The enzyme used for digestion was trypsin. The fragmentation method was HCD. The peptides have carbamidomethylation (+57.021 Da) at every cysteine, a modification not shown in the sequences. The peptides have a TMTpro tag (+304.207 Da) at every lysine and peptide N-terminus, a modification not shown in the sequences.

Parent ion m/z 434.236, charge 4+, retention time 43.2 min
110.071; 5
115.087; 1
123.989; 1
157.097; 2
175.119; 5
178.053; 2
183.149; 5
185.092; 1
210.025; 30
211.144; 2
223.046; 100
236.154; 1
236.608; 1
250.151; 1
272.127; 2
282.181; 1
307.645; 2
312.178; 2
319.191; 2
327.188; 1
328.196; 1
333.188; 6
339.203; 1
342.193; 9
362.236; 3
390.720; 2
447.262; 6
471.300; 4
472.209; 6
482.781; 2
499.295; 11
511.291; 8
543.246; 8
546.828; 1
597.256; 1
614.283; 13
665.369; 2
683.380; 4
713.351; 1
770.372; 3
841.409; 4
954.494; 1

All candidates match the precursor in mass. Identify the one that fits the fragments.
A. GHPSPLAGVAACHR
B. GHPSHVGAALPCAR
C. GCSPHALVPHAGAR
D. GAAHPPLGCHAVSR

Best fit: A

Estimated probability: 99%
Marked peaks:
110.071 → imm. H
157.097 → internal-GV
175.119 → y1
183.149 → internal-PL-CO
185.092 → internal-PS
211.144 → internal-PL
236.608 → y3++
250.151 → b2++
272.127 → y4++
282.181 → internal-PLA
307.645 → y5++
312.178 → y2
333.188 → b4-H2O++
339.203 → internal-PLAG
342.193 → b4++
362.236 → b1
390.720 → b5++
447.262 → b6++
471.300 → a2
472.209 → y3
482.781 → b7++
499.295 → b2
511.291 → b8++
543.246 → y4
597.256 → y5-NH3
614.283 → y5
665.369 → b4-H2O
683.380 → b4
713.351 → y6
770.372 → y7
841.409 → y8
954.494 → y9